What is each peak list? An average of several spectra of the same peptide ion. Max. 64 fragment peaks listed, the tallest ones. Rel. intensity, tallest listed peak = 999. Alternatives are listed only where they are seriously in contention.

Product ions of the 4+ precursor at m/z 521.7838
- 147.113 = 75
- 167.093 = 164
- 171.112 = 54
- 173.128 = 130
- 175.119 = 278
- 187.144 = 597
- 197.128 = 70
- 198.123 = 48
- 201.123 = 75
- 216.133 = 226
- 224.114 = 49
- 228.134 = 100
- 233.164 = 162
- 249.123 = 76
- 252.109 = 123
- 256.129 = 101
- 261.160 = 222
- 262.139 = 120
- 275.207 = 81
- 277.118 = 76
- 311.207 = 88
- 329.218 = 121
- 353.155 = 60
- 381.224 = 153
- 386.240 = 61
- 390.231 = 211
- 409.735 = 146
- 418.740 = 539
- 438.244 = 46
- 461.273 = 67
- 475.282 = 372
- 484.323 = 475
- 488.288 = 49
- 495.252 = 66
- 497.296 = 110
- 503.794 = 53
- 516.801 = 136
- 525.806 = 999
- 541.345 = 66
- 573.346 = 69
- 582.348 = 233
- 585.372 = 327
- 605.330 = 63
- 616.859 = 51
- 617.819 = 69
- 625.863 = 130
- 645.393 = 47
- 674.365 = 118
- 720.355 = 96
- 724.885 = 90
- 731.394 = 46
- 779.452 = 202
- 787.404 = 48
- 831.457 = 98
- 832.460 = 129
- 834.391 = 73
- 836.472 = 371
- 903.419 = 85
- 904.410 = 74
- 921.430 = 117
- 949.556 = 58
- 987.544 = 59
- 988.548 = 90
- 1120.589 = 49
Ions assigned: int. IG 171.11 | int. SL-CO 173.13 | y1 175.12 | b2-H2O 198.12 | int. SL 201.12 | b2 216.13 | int. GH(+57.02)-CO 224.11 | int. IF-CO 233.16 | int. FE-CO 249.12 | int. GH(+57.02) 252.11 | int. IF 261.16 | int. FE 277.12 | b3-H2O 311.21 | b3 329.22 | int. GH(+57.02)T 353.16 | y6-H2O++ 381.22 | y6++ 390.23 | y7-H2O++ 409.74 | y7++ 418.74 | y8++ 475.28 | y4 484.32 | y9-H2O++ 516.80 | y9++ 525.81 | y10-H2O++ 573.35 | y10++ 582.35 | y5 585.37 | b5 605.33 | y11-H2O++ 616.86 | y11++ 625.86 | y12-NH3++ 674.37 | b6 720.36 | y13-H2O++ 731.39 | y6 779.45 | b7 834.39 | y7 836.47 | b8-H2O 903.42 | b8-NH3 904.41 | b8 921.43 | y8 949.56
Candidate peptides: {"SKIFEDNSLTIGH(+57.02)TPLVR": 0.99}
PTMs: carbamidomethylation on H13; Theoretical neutral mass: 2083.1062 Da; Explained intensity: 73%; Protein: Cysteine synthase A (cysK, P0ABK5); Protein's organism: Escherichia coli; Stretches of unproven order: S1-K2, F4-E5, P15-V17

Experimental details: Sample organism: Escherichia coli. Precursors were fragmented using HCD.